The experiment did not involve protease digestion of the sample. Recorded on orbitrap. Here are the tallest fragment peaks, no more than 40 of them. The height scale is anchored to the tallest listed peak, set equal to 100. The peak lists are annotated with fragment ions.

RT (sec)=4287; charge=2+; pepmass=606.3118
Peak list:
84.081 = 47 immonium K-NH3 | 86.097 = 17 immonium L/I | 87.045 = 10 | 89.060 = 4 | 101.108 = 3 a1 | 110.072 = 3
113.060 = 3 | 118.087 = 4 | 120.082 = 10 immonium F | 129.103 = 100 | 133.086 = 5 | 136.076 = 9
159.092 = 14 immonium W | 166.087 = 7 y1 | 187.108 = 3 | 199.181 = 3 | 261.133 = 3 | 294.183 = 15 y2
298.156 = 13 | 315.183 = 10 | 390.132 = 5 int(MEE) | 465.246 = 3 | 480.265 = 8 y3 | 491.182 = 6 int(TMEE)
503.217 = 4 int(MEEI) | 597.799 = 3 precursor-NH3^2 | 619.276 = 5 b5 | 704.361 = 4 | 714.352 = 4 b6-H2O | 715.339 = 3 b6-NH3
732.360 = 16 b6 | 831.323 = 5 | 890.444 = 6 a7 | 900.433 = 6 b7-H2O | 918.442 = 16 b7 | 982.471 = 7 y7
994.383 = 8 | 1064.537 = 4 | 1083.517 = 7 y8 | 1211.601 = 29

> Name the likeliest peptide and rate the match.
KTMEEIWKF
Confidence: 0.99
Close rivals: none in contention

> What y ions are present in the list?
y1, y2, y3, y7 and y8.

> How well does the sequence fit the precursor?
Using the theoretical m/z of 606.3101, one obtains an error of +2.8 ppm.

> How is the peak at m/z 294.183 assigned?
m/z 294.183: y2, the last 2 residues (KF), charge 1+.

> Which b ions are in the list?
b5, b6 and b7.